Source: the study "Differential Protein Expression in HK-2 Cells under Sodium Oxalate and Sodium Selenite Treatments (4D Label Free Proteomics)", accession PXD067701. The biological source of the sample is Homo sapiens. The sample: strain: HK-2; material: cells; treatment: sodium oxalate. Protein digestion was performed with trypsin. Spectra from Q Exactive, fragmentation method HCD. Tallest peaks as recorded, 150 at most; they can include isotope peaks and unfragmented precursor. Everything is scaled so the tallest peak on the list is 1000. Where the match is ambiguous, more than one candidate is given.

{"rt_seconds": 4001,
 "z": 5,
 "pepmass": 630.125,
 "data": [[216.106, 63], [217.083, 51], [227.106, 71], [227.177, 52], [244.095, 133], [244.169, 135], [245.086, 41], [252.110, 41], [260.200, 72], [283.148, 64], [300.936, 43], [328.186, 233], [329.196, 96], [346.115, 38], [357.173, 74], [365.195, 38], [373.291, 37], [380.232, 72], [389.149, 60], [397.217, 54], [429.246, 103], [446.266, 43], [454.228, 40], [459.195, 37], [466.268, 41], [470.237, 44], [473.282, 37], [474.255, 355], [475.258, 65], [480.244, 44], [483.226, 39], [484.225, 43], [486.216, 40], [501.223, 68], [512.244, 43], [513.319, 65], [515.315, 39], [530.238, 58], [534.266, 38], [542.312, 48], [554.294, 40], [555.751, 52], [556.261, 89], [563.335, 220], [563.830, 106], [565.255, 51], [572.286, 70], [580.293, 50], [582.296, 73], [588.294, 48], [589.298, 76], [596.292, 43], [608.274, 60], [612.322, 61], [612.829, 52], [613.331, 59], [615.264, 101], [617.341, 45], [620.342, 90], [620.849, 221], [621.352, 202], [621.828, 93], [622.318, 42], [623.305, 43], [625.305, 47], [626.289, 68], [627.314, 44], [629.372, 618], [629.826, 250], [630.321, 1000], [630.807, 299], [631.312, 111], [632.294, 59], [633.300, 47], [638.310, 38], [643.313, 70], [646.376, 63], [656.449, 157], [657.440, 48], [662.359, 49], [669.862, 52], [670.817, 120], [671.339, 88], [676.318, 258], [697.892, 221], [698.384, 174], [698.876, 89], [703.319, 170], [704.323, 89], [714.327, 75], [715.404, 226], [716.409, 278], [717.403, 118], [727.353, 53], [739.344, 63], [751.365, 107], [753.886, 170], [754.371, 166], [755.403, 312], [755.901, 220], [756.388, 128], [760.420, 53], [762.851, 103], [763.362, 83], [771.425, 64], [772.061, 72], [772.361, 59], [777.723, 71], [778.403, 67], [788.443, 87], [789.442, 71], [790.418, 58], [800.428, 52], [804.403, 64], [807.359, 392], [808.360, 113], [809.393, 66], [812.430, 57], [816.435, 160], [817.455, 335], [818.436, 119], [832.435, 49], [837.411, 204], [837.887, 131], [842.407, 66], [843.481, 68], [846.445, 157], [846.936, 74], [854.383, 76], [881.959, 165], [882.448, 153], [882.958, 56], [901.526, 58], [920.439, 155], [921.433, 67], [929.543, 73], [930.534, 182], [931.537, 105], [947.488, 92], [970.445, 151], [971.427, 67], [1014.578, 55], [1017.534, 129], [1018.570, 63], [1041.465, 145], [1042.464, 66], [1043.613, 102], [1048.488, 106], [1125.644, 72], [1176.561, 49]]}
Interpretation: GKDEAMAIGGHWSPSLDGPDPEKDPSVLIK (90%)
Modifications: none | Formula: C138H216N36O46S | Bond coverage: 14 of 29 | From protein: Cell division cycle and apoptosis regulator protein 1 (CCAR1, Q8IX12) | Protein positions: 493-522 | Measured neutral mass: 3145.589 Da | Residues the ladder does not order: G1-A5, M6-A7, G9-H11, P14-S15, G18-P19, P21-D24, P25-V27, I29-K30
Fragment assignments: [(260.200, "y2"), (373.291, "y3"), (656.449, "y6"), (1125.644, "y10"), (563.335, "y10²⁺"), (620.849, "y11²⁺"), (697.892, "y13²⁺"), (755.403, "y14²⁺"), (947.488, "y18²⁺"), (777.723, "y22³⁺"), (501.223, "b5"), (703.319, "b7"), (534.266, "b11²⁺"), (670.817, "b13²⁺"), (762.851, "b15²⁺"), (612.322, "y11-NH3²⁺"), (846.445, "y16-H2O²⁺"), (846.936, "y16-NH3²⁺"), (283.148, "b3-H2O"), (483.226, "b5-H2O"), (612.829, "y11-NH3²⁺ isotope"), (613.331, "y11-NH3²⁺ 2nd isotope"), (621.352, "y11²⁺ isotope"), (704.323, "b7 isotope"), (755.901, "y14²⁺ isotope")]